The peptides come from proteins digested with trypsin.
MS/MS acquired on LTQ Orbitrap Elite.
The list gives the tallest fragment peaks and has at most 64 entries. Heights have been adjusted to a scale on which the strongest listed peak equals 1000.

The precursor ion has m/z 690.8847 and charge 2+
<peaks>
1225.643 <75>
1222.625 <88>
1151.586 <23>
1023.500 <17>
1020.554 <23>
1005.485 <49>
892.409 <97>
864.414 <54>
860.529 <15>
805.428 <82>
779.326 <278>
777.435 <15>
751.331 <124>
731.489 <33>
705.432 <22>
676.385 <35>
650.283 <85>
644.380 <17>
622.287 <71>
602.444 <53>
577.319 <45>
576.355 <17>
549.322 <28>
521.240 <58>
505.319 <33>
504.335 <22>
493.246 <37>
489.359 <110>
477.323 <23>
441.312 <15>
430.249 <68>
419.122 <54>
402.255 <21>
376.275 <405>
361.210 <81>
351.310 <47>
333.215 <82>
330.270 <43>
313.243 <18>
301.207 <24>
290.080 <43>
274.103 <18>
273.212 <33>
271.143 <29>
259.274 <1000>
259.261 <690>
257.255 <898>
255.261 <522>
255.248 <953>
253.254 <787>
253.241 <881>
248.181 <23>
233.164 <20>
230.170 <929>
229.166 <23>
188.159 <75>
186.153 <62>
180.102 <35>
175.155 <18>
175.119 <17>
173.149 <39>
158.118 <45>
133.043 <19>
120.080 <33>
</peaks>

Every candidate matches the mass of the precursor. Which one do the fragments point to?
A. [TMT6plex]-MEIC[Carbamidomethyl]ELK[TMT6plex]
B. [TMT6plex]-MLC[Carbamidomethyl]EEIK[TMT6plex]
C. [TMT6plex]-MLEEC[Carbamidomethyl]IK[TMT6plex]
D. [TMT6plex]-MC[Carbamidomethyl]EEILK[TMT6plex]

Selected: D, [TMT6plex]-MC[Carbamidomethyl]EEILK[TMT6plex]. Matched b and y ions per candidate: 6 for A, 6 for B, 6 for C and 12 for D.

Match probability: 99%
Assignments: 133.043 [C(cam) immonium], 230.170 [tag ion], 333.215 [a1], 361.210 [b1], 376.275 [y1], 489.359 [y2], 493.246 [a2], 521.240 [b2], 602.444 [y3], 622.287 [a3], 650.283 [b3], 731.489 [y4], 751.331 [a4], 779.326 [b4], 860.529 [y5], 864.414 [a5], 892.409 [b5], 1005.485 [b6], 1020.554 [y6]